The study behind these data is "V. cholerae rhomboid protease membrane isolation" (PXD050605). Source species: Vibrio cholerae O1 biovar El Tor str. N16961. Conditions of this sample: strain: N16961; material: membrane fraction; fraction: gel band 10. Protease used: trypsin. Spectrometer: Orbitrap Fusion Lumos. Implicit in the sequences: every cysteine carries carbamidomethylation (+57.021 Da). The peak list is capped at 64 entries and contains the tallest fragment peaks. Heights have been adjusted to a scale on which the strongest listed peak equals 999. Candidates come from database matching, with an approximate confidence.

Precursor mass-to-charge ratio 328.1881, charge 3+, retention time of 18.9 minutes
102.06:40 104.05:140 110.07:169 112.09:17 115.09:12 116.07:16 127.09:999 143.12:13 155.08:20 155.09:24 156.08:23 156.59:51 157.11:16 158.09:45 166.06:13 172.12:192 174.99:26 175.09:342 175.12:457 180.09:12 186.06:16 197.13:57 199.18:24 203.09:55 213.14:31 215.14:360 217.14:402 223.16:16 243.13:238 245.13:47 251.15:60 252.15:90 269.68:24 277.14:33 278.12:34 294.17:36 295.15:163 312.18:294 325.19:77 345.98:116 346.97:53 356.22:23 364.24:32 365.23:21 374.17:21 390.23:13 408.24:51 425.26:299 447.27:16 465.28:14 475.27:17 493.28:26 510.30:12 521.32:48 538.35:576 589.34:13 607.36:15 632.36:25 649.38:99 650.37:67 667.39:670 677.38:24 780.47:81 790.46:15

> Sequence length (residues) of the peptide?
8 amino acid residues.

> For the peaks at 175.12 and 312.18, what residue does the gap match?
It works out to 137.06, which fits histidine (H) (residue mass 137.06).

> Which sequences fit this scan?
AMIELLHR
Estimated confidence: 0.99

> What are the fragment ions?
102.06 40 immonium E
104.05 140 immonium M
110.07 169 immonium H
112.09 17 immonium R-NH3
115.09 12 unknown
116.07 16 unknown
127.09 999 unknown
143.12 13 unknown
155.08 20 unknown
155.09 24 unknown
156.08 23 unknown
156.59 51 y2²⁺
157.11 16 y1-H2O
158.09 45 y1-NH3
166.06 13 unknown
172.12 192 unknown
174.99 26 unknown
175.09 342 a2
175.12 457 y1
180.09 12 unknown
186.06 16 unknown
197.13 57 unknown
199.18 24 unknown
203.09 55 b2
213.14 31 y3²⁺
215.14 360 IE-CO internal
217.14 402 MI-CO internal
223.16 16 LH-CO internal
243.13 238 IE internal
245.13 47 MI internal
251.15 60 LH internal
252.15 90 unknown
269.68 24 y4²⁺
277.14 33 unknown
278.12 34 unknown
294.17 36 y2-H2O
295.15 163 y2-NH3
312.18 294 y2
325.19 77 y5-H2O²⁺
345.98 116 unknown
346.97 53 unknown
356.22 23 IEL internal
364.24 32 LLH internal
365.23 21 unknown
374.17 21 MIE internal
390.23 13 unknown
408.24 51 y3-NH3
425.26 299 y3
447.27 16 unknown
465.28 14 unknown
475.27 17 unknown
493.28 26 ELLH internal
510.30 12 unknown
521.32 48 y4-NH3
538.35 576 y4
589.34 13 unknown
607.36 15 unknown
632.36 25 unknown
649.38 99 y5-H2O
650.37 67 y5-NH3
667.39 670 y5
677.38 24 unknown
780.47 81 y6
790.46 15 unknown

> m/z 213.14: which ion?
m/z 213.14 represents y3²⁺, namely the last 3 residues (LHR), charge 2+.

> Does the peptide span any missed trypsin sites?
None were missed.

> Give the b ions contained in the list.
b2.

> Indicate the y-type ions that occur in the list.
y1, y2, y3, y4, y5 and y6.